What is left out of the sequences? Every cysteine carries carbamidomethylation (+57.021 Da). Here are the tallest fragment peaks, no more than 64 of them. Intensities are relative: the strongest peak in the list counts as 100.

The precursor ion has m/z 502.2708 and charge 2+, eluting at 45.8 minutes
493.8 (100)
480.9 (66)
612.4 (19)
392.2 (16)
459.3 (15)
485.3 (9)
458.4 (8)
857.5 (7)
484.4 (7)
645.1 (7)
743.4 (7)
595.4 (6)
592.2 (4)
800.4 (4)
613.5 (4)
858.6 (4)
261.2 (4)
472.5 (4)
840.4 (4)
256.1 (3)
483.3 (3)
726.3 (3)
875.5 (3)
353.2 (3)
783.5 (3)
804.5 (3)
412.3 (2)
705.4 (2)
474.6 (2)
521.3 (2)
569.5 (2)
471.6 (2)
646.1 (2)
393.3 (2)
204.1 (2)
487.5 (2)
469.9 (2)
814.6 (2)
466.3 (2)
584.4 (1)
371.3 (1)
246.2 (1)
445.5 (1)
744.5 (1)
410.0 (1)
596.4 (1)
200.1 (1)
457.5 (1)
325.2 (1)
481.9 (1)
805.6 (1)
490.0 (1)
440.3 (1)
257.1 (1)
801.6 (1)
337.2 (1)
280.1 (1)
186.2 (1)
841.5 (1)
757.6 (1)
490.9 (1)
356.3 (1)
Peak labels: 261.2 (y3), 392.2 (y4), 521.3 (y5), 592.2 (y6), 705.4 (y7), 353.2 (y7++), 804.5 (y8), 412.3 (b3), 483.3 (b4), 612.4 (b5), 743.4 (b6), 800.4 (b7), 857.5 (b8), 595.4 (b5-NH3), 726.3 (b6-NH3), 783.5 (b7-NH3), 840.4 (b8-NH3), 393.3 (y4 13C), 596.4 (b5-NH3 13C), 613.5 (b5 13C), 744.5 (b6 13C), 801.6 (b7 13C), 805.6 (y8 13C), 841.5 (b8-NH3 13C), 858.6 (b8 13C)
Top hit: [+43.0058]-RVIAEMGGK, highly likely, 90%
Chemical formula: C41H74N14O13S
Calculated mass: 1002.5280 Da
Precursor error: -1.0 ppm
Cleavages seen: 8 of 8
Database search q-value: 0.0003
Observed mass: 1002.527 Da
Order not shown by the fragments: none

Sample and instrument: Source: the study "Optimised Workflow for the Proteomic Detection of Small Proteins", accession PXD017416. Organism(s): Bacillus subtilis subsp. subtilis str. 168. The peptides result from digestion with trypsin. Fragmentation used: CID. Fragments were measured at unit resolution, so match them within 0.5 m/z.